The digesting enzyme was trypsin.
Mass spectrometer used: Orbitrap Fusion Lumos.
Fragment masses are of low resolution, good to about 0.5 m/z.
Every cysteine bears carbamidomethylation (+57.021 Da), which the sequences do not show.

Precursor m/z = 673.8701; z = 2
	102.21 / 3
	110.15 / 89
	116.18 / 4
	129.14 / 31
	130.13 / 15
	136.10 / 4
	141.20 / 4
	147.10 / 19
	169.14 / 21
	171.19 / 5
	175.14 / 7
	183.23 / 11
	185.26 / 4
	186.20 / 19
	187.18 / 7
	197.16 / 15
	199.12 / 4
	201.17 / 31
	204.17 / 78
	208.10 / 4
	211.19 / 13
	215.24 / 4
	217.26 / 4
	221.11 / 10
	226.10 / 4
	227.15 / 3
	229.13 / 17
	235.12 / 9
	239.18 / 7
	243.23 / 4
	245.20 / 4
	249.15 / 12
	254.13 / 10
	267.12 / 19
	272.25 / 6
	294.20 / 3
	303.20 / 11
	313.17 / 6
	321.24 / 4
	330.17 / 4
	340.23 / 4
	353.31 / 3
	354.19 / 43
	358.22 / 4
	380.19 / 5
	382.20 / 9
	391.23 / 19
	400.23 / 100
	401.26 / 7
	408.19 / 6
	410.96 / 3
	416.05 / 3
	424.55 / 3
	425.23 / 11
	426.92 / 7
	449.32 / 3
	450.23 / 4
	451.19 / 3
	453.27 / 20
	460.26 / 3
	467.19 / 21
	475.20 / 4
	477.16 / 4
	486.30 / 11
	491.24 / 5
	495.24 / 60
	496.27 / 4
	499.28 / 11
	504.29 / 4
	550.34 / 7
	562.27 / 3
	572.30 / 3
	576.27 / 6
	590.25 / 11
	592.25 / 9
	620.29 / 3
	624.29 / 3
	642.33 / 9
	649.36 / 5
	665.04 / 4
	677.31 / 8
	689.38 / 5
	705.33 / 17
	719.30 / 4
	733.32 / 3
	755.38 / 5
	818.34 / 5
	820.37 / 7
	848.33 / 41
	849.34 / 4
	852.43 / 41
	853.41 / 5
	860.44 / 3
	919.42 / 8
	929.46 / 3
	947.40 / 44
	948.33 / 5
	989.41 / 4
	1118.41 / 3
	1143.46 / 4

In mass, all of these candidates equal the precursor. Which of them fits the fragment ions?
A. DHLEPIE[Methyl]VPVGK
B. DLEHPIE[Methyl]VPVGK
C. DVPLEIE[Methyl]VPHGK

(B)
Match counts for b and y ions: 20 for A, 23 for B and 7 for C.

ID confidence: fairly high, 90%
Fragment matches:
y1+ +K: 147.10
y2+ +G: 204.17
y3+ +V: 303.20
y4+ +P: 400.23
y5+ +V: 499.28
y6+ +E[Methyl]: 642.33
y7+ +I: 755.38
y8+ +P: 852.43
b2+ +DL: 229.13
b3+ +E: 358.22
b4+ +H: 495.24
b5+ +P: 592.25
b6+ +I: 705.33
b7+ +E[Methyl]: 848.33
b8+ +V: 947.40
y1-H2O+: 129.14
y2-H2O+: 186.20
y4-H2O+: 382.20
y6-H2O+: 624.29
y9-H2O++: 486.30
b2-H2O+: 211.19
b3-H2O+: 340.23
b4-H2O+: 477.16
b8-H2O+: 929.46
a2+: 201.17
a3+: 330.17
a4+: 467.19
a6+: 677.31
a7+: 820.37
immonium H: 110.15
y4+ 13C: 401.26
b4+ 13C: 496.27
b7+ 13C: 849.34
y8+ 13C: 853.41
b8+ 13C: 948.33